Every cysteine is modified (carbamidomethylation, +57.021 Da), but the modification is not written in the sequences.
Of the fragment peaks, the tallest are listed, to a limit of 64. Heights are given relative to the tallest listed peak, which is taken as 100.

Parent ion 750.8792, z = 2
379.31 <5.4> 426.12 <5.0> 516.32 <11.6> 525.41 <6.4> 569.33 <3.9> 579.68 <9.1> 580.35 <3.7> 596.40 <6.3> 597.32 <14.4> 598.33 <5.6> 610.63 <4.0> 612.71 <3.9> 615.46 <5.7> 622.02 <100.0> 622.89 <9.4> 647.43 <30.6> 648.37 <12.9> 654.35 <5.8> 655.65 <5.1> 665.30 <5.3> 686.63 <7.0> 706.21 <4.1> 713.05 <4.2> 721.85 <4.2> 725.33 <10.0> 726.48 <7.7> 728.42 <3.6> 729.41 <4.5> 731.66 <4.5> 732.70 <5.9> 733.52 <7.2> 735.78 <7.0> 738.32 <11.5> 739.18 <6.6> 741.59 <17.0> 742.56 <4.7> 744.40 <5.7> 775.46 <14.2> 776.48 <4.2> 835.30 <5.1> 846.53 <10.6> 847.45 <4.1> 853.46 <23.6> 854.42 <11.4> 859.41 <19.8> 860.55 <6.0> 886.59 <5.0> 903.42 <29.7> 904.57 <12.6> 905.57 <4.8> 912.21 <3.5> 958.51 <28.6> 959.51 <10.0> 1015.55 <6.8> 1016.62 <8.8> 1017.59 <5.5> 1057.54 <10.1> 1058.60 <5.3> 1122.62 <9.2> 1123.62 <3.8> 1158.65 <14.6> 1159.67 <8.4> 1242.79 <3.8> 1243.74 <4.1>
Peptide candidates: {"GDAVTVVDEVHGFR": "99%"}
Monoisotopic mass: 1499.7369 Da
Bonds covered: 8 of 13
Organism: Mycobacterium tuberculosis
Observed mass: 1499.744 Da
Peak identities:
379.31 <5.4>[y3] 426.12 <5.0>[?] 516.32 <11.6>[y4] 525.41 <6.4>[b6-18] 569.33 <3.9>[?] 579.68 <9.1>[?] 580.35 <3.7>[?] 596.40 <6.3>[?] 597.32 <14.4>[y5-18] 598.33 <5.6>[?] 610.63 <4.0>[?] 612.71 <3.9>[?] 615.46 <5.7>[y5] 622.02 <100.0>[?] 622.89 <9.4>[?] 647.43 <30.6>[?] 648.37 <12.9>[?] 654.35 <5.8>[?] 655.65 <5.1>[?] 665.30 <5.3>[?] 686.63 <7.0>[?] 706.21 <4.1>[?] 713.05 <4.2>[?] 721.85 <4.2>[?] 725.33 <10.0>[?] 726.48 <7.7>[?] 728.42 <3.6>[?] 729.41 <4.5>[a8] 731.66 <4.5>[?] 732.70 <5.9>[?] 733.52 <7.2>[?] 735.78 <7.0>[?] 738.32 <11.5>[?] 739.18 <6.6>[?] 741.59 <17.0>[?] 742.56 <4.7>[?] 744.40 <5.7>[y6] 775.46 <14.2>[?] 776.48 <4.2>[?] 835.30 <5.1>[?] 846.53 <10.6>[?] 847.45 <4.1>[?] 853.46 <23.6>[?] 854.42 <11.4>[?] 859.41 <19.8>[y7] 860.55 <6.0>[y7 isotope] 886.59 <5.0>[b9] 903.42 <29.7>[?] 904.57 <12.6>[?] 905.57 <4.8>[?] 912.21 <3.5>[?] 958.51 <28.6>[y8] 959.51 <10.0>[y8 isotope] 1015.55 <6.8>[?] 1016.62 <8.8>[?] 1017.59 <5.5>[?] 1057.54 <10.1>[y9] 1058.60 <5.3>[y9 isotope] 1122.62 <9.2>[b11] 1123.62 <3.8>[b11 isotope] 1158.65 <14.6>[y10] 1159.67 <8.4>[y10 isotope] 1242.79 <3.8>[?] 1243.74 <4.1>[?]

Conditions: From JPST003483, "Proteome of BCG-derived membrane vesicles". The sample originates from Mycobacterium tuberculosis variant bovis BCG. Sample details: strain: BCG; material: membrane vesicles; extract: SDS-PAGE in-gel tryptic digest. The proteins had been digested by trypsin. These spectra were measured on LTQ Orbitrap Velos Pro. MS2 resolution: low (0.5 m/z tolerance).